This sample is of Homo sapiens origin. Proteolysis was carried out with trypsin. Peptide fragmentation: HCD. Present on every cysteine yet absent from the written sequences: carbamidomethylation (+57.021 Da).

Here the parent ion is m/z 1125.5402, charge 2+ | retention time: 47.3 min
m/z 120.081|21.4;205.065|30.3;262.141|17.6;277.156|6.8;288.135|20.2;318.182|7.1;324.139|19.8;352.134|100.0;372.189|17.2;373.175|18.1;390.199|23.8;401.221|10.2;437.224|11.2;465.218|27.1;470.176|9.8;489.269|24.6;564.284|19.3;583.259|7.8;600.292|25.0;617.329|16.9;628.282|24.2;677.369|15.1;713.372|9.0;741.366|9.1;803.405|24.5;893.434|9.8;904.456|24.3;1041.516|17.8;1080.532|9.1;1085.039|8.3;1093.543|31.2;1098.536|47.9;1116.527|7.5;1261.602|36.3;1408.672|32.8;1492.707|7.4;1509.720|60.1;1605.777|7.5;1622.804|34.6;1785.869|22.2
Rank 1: M[+15.9949]GFLYLTFYGHTWQVQDK, 99%
PTMs: oxidation on M1
Calculated monoisotopic mass: 2249.0616 Da
Matched intensity: 96%
Residues the ladder does not order: M1-G2, D17-K18
Explained peaks: y2 +DK (262.141); y3 +Q (390.199); y4 +V (489.269); y5 +Q (617.329); y6 +W (803.405); y7 +T (904.456); y8 +H (1041.516); y9 +G (1098.536); y10 +Y (1261.602); y11 +F (1408.672); y12 +T (1509.720); y13 +L (1622.804); y14 +Y (1785.869); y14++ (893.434); b2 +M[+15.9949]G (205.065); b3 +F (352.134); b4 +L (465.218); b5 +Y (628.282); b6 +L (741.366); y3-H2O (372.189); y3-NH3 (373.175); y9-H2O (1080.532); y13-NH3 (1605.777); b3-CH4SO (288.135); b4-CH4SO (401.221); b5-CH4SO (564.284); b6-CH4SO (677.369); a3 (324.139); a4 (437.224); a5 (600.292); a6 (713.372); precursor-CH4SO++ (1093.543); precursor-H2O++ (1116.527); int LY (277.156); int GFL (318.182); imm(F) (120.081)